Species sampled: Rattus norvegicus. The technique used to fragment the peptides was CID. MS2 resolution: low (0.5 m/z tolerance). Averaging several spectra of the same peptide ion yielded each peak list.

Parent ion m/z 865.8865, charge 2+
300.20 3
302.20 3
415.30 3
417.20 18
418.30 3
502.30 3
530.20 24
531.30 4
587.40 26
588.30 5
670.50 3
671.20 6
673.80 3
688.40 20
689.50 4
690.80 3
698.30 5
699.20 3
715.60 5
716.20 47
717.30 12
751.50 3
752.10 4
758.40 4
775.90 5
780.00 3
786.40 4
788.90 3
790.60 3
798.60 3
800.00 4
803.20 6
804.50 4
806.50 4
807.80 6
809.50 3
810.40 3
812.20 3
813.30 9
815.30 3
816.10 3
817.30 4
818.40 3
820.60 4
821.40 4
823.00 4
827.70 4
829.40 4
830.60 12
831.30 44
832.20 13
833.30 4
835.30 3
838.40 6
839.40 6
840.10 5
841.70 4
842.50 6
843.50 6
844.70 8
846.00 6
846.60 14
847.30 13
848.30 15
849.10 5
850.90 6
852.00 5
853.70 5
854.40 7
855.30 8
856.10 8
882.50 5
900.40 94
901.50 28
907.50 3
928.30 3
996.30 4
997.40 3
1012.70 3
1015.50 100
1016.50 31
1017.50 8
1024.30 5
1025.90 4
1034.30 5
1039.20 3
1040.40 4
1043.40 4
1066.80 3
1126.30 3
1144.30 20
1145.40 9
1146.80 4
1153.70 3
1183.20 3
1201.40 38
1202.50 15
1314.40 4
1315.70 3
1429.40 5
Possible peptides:
  DWDLWDPDTPLSDR [0.99]
Theoretical neutral mass: 1729.7584 Da
Intensity explained: 64%
Bond coverage: 8 of 13
Order not shown by the fragments: D1-W2, P10-R14
Labelled peaks:
587.40 → y5
688.40 → y6 +T
900.40 → y8 +PD
1015.50 → y9 +D
1201.40 → y10 +W
302.20 → b2 +DW
417.20 → b3 +D
530.20 → b4 +L
716.20 → b5 +W
831.30 → b6 +D
928.30 → b7 +P
1043.40 → b8 +D
1144.30 → b9 +T
786.40 → y7-17
882.50 → y8-18
698.30 → b5-18
813.30 → b6-18
502.30 → a4
418.30 → b3 isotope
531.30 → b4 isotope
588.30 → y5 isotope
689.50 → y6 isotope
717.30 → b5 isotope
832.20 → b6 isotope
901.50 → y8 isotope
1016.50 → y9 isotope
1145.40 → b9 isotope
1202.50 → y10 isotope